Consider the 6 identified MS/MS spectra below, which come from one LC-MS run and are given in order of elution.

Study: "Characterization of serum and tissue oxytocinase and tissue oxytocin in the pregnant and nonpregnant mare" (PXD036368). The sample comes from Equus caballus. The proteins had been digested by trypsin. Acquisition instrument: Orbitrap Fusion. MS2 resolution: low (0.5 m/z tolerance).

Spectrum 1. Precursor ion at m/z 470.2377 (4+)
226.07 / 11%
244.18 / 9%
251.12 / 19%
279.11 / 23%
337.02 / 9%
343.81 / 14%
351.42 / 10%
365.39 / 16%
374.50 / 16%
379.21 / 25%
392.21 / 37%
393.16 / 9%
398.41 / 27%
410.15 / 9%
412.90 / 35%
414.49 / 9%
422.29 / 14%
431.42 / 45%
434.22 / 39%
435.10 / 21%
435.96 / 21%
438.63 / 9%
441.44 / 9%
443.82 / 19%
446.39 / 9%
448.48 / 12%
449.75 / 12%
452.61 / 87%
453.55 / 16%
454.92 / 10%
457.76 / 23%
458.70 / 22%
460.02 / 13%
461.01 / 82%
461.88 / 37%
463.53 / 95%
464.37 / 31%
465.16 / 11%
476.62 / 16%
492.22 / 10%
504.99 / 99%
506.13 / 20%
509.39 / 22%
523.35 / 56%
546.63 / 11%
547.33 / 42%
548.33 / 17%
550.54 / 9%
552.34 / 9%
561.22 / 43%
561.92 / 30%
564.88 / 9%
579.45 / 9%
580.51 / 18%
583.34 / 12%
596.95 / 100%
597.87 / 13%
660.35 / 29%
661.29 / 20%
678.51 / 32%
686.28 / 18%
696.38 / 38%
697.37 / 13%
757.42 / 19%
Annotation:
343.81: b6++
379.21: b7++
410.15: b4
431.42: y7++
435.96: b8++
452.61: y11+++
504.99: y8++
509.39: b9++
523.35: b5
561.22: y9++
596.95: y10++
678.51: y11++
686.28: b6
757.42: b7
Proposed sequence: HQGSLYALFPDHHVEK
P(correct): 0.90
Modifications: none; Chemical formula: C86H124N24O24; Share of listed intensity explained: 36%; Observed mass: 1876.922 Da; Residues the ladder does not order: H1-S4, P10-K16

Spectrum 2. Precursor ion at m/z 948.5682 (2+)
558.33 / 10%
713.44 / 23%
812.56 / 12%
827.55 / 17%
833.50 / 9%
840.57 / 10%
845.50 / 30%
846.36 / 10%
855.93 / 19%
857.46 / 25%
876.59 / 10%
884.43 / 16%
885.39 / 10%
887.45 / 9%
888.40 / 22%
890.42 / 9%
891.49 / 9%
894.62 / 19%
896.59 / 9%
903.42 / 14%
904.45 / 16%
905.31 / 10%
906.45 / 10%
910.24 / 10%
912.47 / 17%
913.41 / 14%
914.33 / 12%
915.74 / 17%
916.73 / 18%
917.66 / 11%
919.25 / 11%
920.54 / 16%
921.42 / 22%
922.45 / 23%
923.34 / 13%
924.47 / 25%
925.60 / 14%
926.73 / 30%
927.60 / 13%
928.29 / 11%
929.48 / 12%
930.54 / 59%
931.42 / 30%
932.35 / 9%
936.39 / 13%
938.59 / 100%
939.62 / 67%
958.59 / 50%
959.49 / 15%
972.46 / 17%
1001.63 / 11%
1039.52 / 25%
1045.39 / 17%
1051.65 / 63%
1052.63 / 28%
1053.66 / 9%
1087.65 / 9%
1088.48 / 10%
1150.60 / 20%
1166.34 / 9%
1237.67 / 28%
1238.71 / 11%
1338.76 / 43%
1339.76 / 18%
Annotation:
558.33: b6
713.44: y7
827.55: y16++ or b9-H2O
845.50: b9
846.36: b9 isotope
920.54: y9-H2O or y18++
938.59: y9
958.59: b10
959.49: b10 isotope
1051.65: y10
1052.63: y10 isotope
1150.60: y11
1237.67: y12
1238.71: y12 isotope
1338.76: y13
1339.76: y13 isotope
Proposed sequence: GKGTTITSVLPKPALVASR
P(correct): 0.99
Modifications: none; Chemical formula: C84H150N24O25; Share of listed intensity explained: 38%; Observed mass: 1895.122 Da; Residues the ladder does not order: G1-I6, P11-K12, P13-R19

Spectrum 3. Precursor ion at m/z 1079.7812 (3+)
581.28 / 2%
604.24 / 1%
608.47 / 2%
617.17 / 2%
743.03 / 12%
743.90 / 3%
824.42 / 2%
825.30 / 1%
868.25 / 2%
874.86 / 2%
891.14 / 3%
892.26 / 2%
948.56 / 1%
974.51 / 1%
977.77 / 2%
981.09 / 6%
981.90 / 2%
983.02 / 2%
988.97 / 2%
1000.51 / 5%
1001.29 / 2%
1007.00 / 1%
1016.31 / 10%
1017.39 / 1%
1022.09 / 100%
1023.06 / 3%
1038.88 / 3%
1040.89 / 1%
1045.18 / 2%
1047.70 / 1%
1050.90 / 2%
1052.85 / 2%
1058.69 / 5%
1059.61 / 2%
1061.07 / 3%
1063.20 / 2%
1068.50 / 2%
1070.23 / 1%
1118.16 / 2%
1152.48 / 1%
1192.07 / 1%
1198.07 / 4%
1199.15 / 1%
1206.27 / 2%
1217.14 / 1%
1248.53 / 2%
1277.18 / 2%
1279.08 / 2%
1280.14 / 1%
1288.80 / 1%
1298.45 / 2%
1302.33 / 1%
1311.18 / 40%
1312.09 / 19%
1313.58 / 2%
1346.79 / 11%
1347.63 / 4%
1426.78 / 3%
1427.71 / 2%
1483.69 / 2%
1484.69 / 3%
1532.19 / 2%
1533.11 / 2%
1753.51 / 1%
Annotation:
743.03: y12++
824.42: y13++
981.09: y16++
1022.09: y25+++
1061.07: y17++
1198.07: y19++
1311.18: y21++
1346.79: y22++
1426.78: y23++
1484.69: y12
1532.19: y25++
Proposed sequence: SSPNC[Carbamidomethyl]APEC[Carbamidomethyl]NC[Carbamidomethyl]PESYPTAM[Oxidation]YC[Carbamidomethyl]DELKLK
P(correct): 0.99
Modifications: carbamidomethylation on C5, carbamidomethylation on C9, carbamidomethylation on C11, oxidation on M19 and carbamidomethylation on C21; Chemical formula: C133H205N35O49S5; Share of listed intensity explained: 59%; Observed mass: 3236.322 Da; Residues the ladder does not order: P3-N4, P7-E8, C9-N10, P12-S14, P16-K27

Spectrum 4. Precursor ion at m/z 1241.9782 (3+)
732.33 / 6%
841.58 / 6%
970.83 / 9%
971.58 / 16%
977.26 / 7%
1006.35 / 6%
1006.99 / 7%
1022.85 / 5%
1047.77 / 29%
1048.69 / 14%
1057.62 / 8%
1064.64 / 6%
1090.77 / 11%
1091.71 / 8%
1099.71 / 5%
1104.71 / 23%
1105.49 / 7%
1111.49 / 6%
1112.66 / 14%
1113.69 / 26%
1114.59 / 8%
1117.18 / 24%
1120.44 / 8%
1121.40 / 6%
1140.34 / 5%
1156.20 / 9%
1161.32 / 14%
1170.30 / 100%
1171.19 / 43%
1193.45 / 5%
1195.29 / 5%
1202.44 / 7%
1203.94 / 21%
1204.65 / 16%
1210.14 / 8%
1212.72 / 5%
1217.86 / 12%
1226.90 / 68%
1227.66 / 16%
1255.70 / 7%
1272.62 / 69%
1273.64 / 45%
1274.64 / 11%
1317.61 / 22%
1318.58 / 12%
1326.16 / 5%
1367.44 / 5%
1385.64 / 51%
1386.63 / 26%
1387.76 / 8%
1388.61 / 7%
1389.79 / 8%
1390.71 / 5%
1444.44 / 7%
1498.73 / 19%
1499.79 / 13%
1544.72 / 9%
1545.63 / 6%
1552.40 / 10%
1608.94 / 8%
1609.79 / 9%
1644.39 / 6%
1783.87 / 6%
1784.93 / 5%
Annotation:
732.33: y7
970.83: b19++
1090.77: y21++
1104.71: b22-H2O++
1112.66: b33+++
1113.69: b22++
1140.34: y22++
1170.30: b23++
1202.44: b11
1203.94: y24++
1226.90: b24++
1272.62: y12
1273.64: y12 isotope
1317.61: b12
1318.58: b12 isotope
1385.64: y13
1386.63: y13 isotope
1389.79: b27++
1444.44: y28++
1498.73: y14
1499.79: y14 isotope
1544.72: b15
1545.63: b15 isotope
1552.40: y30++
1608.94: y31++
1644.39: y32++
1783.87: y17
1784.93: y17 isotope
Proposed sequence: VISHAISEHVEDAGVHSGDATLILPTQTISQGAIEK
P(correct): 0.99
Modifications: none; Chemical formula: C161H263N45O56; Share of listed intensity explained: 63%; Observed mass: 3722.913 Da; Residues the ladder does not order: V1-H4, S7-E8, H9-E11, A13-G14, H16-D19, A20-L22, P25-Q27, T28-I29, S30-A33, I34-K36

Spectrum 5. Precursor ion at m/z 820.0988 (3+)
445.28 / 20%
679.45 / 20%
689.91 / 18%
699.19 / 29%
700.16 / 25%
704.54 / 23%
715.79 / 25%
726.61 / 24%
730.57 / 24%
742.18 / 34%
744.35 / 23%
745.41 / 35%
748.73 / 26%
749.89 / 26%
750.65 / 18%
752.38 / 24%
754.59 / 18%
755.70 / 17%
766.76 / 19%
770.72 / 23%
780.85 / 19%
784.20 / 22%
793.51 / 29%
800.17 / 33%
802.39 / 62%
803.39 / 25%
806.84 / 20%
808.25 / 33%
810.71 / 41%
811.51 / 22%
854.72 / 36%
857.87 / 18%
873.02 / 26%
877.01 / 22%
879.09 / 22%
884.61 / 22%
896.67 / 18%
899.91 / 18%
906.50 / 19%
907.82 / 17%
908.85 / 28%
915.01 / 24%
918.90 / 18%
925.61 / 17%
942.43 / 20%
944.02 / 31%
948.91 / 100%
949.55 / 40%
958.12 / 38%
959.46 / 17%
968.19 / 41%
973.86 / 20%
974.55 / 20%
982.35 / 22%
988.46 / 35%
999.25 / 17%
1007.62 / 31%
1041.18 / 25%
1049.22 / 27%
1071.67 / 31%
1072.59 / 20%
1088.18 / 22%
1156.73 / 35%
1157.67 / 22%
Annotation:
445.28: y4
679.45: b12++
744.35: y7
793.51: b14++
857.87: b15++
958.12: b17++
959.46: y17++
988.46: y9
1007.62: b18++
1071.67: b19++
1088.18: y19++
1156.73: b21++
Proposed sequence: LAVQEDRPVADYLDETVVQGLK
P(correct): 0.99
Modifications: none; Chemical formula: C108H176N28O37; Share of listed intensity explained: 19%; Observed mass: 2457.275 Da; Residues the ladder does not order: L1-V3, Q4-E5, D6-Y12, T16-V17, G20-L21

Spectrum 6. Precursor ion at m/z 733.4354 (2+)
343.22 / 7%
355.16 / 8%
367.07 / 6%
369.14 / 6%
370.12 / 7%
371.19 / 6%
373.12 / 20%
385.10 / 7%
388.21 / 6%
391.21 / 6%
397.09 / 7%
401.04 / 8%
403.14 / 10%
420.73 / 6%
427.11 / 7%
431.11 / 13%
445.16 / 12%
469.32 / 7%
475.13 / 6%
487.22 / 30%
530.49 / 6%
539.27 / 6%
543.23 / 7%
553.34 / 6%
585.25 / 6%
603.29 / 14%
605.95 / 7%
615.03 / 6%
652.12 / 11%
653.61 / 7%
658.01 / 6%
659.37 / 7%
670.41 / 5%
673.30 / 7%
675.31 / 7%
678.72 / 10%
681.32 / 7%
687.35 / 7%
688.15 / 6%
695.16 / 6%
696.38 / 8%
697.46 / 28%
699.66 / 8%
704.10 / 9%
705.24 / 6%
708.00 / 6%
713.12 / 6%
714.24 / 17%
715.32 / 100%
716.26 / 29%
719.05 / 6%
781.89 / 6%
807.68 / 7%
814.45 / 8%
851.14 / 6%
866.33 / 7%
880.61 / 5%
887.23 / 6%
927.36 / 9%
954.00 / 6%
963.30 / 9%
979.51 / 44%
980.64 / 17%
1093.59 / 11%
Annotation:
355.16: y3-H2O
373.12: y3
487.22: y4
539.27: b5
681.32: y6-H2O
814.45: y7
866.33: b8
927.36: y8
979.51: b9
980.64: b9 isotope
1093.59: b10
Proposed sequence: ALQLILDVLNPEK
P(correct): 0.99
Modifications: none; Chemical formula: C67H116N16O20; Share of listed intensity explained: 24%; Observed mass: 1464.856 Da; Residues the ladder does not order: A1-I5, D7-V8, P11-K13